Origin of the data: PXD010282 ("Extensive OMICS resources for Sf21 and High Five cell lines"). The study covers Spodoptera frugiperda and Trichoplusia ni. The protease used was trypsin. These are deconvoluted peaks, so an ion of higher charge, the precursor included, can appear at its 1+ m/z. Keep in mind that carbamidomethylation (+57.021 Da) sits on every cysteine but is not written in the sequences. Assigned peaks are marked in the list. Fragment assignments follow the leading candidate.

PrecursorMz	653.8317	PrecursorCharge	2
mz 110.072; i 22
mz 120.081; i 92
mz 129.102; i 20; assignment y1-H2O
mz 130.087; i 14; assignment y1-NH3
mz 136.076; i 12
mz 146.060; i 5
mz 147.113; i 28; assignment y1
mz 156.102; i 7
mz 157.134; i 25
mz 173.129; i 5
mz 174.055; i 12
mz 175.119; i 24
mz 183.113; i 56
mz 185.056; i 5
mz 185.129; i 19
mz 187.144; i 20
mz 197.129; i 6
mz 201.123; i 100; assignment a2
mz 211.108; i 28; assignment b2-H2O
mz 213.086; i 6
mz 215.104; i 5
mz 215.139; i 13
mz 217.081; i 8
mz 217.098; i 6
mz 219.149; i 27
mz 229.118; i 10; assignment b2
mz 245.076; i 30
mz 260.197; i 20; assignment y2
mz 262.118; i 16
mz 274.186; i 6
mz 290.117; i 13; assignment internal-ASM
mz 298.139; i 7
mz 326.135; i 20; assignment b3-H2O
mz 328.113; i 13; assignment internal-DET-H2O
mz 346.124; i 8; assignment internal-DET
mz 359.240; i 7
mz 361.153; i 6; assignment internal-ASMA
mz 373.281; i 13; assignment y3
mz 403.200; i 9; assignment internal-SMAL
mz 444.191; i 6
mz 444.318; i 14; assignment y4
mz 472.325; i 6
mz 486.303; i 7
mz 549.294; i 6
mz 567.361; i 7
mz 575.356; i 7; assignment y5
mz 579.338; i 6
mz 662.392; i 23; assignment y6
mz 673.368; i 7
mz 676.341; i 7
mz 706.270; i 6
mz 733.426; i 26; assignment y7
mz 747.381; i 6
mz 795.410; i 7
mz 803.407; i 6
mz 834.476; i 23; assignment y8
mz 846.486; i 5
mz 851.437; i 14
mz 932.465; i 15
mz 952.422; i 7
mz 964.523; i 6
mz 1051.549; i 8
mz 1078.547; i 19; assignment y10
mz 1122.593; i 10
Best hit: EVDETASMALLK (very high)
PTMs: none | Calculated mass: 1305.6486 Da | Mass error: +0.2 ppm | Bonds covered: 9 of 11 | Observed mass: 1305.649 Da | Stretches of unproven order: E1-V2, D3-E4